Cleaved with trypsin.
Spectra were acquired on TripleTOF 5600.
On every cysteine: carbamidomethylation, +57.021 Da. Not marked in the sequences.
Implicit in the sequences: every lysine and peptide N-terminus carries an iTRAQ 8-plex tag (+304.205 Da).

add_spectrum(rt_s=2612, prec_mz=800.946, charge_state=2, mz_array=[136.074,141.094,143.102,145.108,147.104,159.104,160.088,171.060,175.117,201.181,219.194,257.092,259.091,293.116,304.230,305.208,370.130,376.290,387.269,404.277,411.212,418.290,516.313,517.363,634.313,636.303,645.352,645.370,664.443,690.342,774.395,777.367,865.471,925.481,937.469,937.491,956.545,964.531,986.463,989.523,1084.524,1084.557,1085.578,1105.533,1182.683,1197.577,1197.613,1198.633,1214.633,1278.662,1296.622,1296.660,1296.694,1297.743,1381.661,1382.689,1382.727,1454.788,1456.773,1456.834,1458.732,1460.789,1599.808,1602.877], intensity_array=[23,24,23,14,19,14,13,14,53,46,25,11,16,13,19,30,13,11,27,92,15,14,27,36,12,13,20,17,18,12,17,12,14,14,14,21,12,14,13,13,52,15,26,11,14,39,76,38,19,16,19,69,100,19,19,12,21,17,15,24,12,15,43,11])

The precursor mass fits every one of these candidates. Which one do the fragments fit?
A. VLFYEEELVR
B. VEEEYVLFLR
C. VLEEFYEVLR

Option A. Matched b and y ions: 14 for A, 3 for B and 9 for C.

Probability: 99%
Identified fragments: 136.074 -> immonium Y; 175.117 -> y1; 376.290 -> a1; 387.269 -> y3; 404.277 -> b1; 516.313 -> y4; 517.363 -> b2; 645.352 -> y5; 664.443 -> b3; 774.395 -> y6; 937.469 -> y7; 956.545 -> b5; 1084.524 -> y8; 1085.578 -> b6; 1197.613 -> y9; 1214.633 -> b7